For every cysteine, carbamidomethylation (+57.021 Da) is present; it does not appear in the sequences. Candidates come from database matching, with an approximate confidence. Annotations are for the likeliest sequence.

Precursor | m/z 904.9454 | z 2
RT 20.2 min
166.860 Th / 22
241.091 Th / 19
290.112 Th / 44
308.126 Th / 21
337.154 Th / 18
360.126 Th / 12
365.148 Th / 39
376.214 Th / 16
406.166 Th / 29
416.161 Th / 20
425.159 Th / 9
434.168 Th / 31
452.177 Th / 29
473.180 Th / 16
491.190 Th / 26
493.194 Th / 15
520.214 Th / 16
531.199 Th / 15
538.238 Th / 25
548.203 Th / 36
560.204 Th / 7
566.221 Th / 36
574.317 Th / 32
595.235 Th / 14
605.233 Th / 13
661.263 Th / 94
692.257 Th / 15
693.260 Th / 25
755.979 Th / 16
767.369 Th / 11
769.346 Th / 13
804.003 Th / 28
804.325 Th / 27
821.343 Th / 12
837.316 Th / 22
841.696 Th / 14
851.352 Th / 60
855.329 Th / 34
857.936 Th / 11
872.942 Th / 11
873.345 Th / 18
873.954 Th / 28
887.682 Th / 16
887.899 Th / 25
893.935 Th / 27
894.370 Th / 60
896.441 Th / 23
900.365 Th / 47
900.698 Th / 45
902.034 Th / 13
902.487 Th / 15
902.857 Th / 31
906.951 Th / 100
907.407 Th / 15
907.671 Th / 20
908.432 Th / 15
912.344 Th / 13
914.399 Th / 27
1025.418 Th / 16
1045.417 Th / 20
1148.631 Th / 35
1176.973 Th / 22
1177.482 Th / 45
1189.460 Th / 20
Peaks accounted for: y3 +TQK = 376.214, y5 +PT = 574.317, y11 = 1148.631, b6 = 661.263, parent-CH4SO^2+ = 872.942, parent-NH3^2+ = 896.441
Best candidate: M[Oxidation]TTSSHPPPSPVPTTQK [60%]
Measured neutral mass: 1807.876 Da

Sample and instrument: Biological source: Arabidopsis thaliana. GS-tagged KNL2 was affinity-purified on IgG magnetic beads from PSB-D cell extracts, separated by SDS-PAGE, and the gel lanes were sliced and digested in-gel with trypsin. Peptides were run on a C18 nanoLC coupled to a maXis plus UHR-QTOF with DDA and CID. The sample: extract: IgG bead affinity purification, in-gel tryptic digest. The enzyme used for digestion was trypsin. Instrument of acquisition: maXis.